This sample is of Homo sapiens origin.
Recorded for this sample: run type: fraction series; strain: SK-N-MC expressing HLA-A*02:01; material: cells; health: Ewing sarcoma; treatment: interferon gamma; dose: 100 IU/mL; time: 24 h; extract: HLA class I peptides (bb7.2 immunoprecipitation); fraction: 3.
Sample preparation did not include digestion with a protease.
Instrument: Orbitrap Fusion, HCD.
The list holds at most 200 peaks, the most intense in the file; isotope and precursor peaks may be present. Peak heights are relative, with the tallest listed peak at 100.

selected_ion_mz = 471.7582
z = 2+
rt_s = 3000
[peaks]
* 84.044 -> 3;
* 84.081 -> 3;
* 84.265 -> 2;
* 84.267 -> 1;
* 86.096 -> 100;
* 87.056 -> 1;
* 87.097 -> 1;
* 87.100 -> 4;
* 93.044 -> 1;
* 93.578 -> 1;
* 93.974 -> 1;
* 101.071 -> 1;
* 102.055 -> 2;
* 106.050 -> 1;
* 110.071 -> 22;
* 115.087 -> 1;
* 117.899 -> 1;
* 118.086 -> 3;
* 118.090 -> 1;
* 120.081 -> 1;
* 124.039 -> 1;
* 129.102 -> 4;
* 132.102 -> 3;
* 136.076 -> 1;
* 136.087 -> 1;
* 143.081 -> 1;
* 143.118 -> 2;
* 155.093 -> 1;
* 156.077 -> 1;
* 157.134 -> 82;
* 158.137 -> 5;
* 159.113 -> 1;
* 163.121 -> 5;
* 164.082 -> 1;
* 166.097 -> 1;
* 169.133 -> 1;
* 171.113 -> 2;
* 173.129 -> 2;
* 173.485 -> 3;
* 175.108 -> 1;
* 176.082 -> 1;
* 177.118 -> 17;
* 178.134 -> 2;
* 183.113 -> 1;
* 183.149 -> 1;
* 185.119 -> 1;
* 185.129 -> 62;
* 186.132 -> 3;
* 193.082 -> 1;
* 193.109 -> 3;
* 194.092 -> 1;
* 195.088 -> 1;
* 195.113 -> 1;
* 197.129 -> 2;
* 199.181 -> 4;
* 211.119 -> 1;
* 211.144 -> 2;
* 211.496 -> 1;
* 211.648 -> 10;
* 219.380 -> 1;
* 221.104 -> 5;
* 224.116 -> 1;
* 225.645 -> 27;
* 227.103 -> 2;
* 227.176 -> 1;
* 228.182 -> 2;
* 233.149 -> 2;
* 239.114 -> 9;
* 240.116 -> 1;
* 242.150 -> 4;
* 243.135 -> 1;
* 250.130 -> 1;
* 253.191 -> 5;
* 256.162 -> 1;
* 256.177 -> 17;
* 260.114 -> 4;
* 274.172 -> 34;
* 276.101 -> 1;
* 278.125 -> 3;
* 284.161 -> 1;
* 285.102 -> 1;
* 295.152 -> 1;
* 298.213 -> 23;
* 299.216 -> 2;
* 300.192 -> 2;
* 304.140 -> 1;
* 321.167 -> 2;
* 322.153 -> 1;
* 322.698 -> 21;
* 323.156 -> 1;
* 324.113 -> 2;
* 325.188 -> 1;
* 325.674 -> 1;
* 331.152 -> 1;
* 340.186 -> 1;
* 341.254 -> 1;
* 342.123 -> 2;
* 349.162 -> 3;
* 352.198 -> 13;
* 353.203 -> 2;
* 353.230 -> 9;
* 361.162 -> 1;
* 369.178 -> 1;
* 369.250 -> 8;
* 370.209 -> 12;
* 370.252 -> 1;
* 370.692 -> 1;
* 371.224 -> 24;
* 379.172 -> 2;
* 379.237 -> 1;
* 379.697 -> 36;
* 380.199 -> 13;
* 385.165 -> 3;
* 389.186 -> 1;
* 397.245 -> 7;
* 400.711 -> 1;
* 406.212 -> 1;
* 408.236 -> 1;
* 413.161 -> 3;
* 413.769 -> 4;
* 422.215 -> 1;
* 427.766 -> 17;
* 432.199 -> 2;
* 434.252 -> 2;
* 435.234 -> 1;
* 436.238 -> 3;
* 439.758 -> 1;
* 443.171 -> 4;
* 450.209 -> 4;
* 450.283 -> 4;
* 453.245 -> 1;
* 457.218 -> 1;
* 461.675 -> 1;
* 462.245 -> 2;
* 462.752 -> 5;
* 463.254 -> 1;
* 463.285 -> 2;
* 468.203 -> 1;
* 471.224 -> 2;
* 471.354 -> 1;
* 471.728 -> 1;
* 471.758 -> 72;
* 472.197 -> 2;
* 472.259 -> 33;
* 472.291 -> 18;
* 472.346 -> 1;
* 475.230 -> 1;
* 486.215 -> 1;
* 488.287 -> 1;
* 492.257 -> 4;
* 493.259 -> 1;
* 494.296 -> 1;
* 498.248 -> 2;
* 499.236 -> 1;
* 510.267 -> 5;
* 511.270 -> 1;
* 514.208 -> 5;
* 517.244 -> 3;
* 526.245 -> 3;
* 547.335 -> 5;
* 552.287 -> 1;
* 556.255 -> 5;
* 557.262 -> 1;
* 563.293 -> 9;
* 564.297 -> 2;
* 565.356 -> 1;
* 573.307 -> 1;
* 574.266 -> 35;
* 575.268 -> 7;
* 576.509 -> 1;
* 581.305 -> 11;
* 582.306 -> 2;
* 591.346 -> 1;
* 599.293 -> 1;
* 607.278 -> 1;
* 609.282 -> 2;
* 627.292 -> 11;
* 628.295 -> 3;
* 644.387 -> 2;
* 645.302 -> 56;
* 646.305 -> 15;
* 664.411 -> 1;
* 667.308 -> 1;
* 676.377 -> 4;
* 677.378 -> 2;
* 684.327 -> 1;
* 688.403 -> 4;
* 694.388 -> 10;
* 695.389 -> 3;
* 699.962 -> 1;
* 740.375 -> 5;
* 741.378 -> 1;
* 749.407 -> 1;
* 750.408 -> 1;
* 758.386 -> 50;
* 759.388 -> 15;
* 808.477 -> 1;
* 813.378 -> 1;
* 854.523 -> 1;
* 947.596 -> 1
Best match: ALLAGM[+15.9949]HTL - 99%
PTMs: oxidation on M6; Chemical formula: C41H71N11O12S; Precursor error: +1.5 ppm; Matched intensity: 66%; Organism: Homo sapiens
Explained peaks:
y1: 132.102
y2: 233.149
y3: 370.209
y4: 517.244
y5: 574.266
y6: 645.302
y7: 758.386
y7 2+: 379.697
y8 2+: 436.238
b2: 185.129
b3: 298.213
b4: 369.250
b6: 573.307
b8 2+: 406.212
y3-H2O: 352.198
y4-CH4SO: 453.245
y4-H2O: 499.236
y5-CH4SO: 510.267
y5-H2O: 556.255
y6-CH4SO: 581.305
y6-H2O: 627.292
y7-CH4SO: 694.388
y7-H2O: 740.375
y7-H2O 2+: 370.692
a2: 157.134
a4: 341.254
parent-CH4SO 2+: 439.758
parent-H2O 2+: 462.752
parent 2+: 471.758
internal LL-CO: 199.181
internal HT-CO: 211.119
internal HT-H2O: 221.104
internal LL: 227.176
internal HT: 239.114
internal LAG: 242.150
internal AGM[+15.9949]: 276.101
internal M[+15.9949]H: 285.102
internal GM[+15.9949]H: 342.123
internal LAGM[+15.9949]: 389.186
internal AGM[+15.9949]H: 413.161
internal GM[+15.9949]HT: 443.171
imm(L/I): 86.096
imm(H): 110.071
imm(L/I) 13C: 87.100
a2 13C: 158.137
b2 13C: 186.132
internal HT 13C: 240.116
b3 13C: 299.216
y3-H2O 13C: 353.203
b4 13C: 370.252
y7 2+ 13C: 380.199
parent-H2O 2+ 13C: 463.254
parent 2+ 13C: 472.259
y5-CH4SO 13C: 511.270
y5-H2O 13C: 557.262
y5 13C: 575.268
y6-CH4SO 13C: 582.306
y6-H2O 13C: 628.295
y6 13C: 646.305
y7-CH4SO 13C: 695.389
y7-H2O 13C: 741.378
y7 13C: 759.388
Likely interfering peptide: RVPPPPPIA, charge 2, m/z 472.29; its peaks: b2 256.177, y3 300.192, b3 353.230, y4 397.245, b4 450.283, y5 494.296, b5 547.335, y6 591.346, b6 644.387, y7 688.403, b8 854.523